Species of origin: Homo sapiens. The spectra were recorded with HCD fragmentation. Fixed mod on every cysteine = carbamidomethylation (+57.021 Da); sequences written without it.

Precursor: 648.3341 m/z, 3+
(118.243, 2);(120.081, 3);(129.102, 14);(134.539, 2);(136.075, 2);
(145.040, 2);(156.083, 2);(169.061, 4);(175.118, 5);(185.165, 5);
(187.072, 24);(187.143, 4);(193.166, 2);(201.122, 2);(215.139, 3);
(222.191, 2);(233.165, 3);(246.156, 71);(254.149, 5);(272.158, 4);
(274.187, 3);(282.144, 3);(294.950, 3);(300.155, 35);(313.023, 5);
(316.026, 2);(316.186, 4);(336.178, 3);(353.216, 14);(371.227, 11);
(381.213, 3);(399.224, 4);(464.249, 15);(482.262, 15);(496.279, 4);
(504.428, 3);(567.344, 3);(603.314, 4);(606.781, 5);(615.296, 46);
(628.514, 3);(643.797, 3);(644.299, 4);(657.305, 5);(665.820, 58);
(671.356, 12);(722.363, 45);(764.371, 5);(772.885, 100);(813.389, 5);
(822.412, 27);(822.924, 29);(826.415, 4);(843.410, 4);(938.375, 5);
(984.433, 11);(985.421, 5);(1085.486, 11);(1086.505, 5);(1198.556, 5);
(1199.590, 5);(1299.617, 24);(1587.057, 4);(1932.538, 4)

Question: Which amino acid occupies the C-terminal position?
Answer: Arginine, symbol R.

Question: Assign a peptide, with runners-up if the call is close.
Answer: EGLVTITPTTGSDGRPDAR [confident]

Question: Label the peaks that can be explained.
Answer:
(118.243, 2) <?>;(120.081, 3) <?>;(129.102, 14) <?>;(134.539, 2) <?>;(136.075, 2) <?>;
(145.040, 2) <?>;(156.083, 2) <?>;(169.061, 4) <b2-H2O>;(175.118, 5) <y1>;(185.165, 5) <?>;
(187.072, 24) <b2>;(187.143, 4) <internal TI-CO>;(193.166, 2) <?>;(201.122, 2) <internal VT>;(215.139, 3) <internal TI>;
(222.191, 2) <?>;(233.165, 3) <?>;(246.156, 71) <y2>;(254.149, 5) <?>;(272.158, 4) <a3>;
(274.187, 3) <?>;(282.144, 3) <b3-H2O>;(294.950, 3) <?>;(300.155, 35) <b3>;(313.023, 5) <?>;
(316.026, 2) <?>;(316.186, 4) <internal TIT>;(336.178, 3) <y6++>;(353.216, 14) <?>;(371.227, 11) <a4>;
(381.213, 3) <b4-H2O>;(399.224, 4) <b4>;(464.249, 15) <?>;(482.262, 15) <b5-H2O>;(496.279, 4) <?>;
(504.428, 3) <?>;(567.344, 3) <?>;(603.314, 4) <?>;(606.781, 5) <y12-NH3++>;(615.296, 46) <y12++>;
(628.514, 3) <?>;(643.797, 3) <?>;(644.299, 4) <?>;(657.305, 5) <y13-NH3++>;(665.820, 58) <y13++>;
(671.356, 12) <y6>;(722.363, 45) <y14++>;(764.371, 5) <y15-NH3++>;(772.885, 100) <y15++>;(813.389, 5) <?>;
(822.412, 27) <y16++>;(822.924, 29) <?>;(826.415, 4) <?>;(843.410, 4) <?>;(938.375, 5) <?>;
(984.433, 11) <?>;(985.421, 5) <?>;(1085.486, 11) <?>;(1086.505, 5) <?>;(1198.556, 5) <?>;
(1199.590, 5) <?>;(1299.617, 24) <?>;(1587.057, 4) <?>;(1932.538, 4) <?>

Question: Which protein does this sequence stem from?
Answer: Dipeptidyl peptidase 3 (DPP3, Q9NY33), residues 584 to 602.

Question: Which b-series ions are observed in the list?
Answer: b2, b3 and b4.

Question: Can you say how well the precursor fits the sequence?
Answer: The calculated m/z is 648.3325, so the error is +2.5 ppm.

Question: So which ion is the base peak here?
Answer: That peak, m/z 772.885, is y15++: the last 15 residues (TITPTTGSDGRPDAR), charge 2+.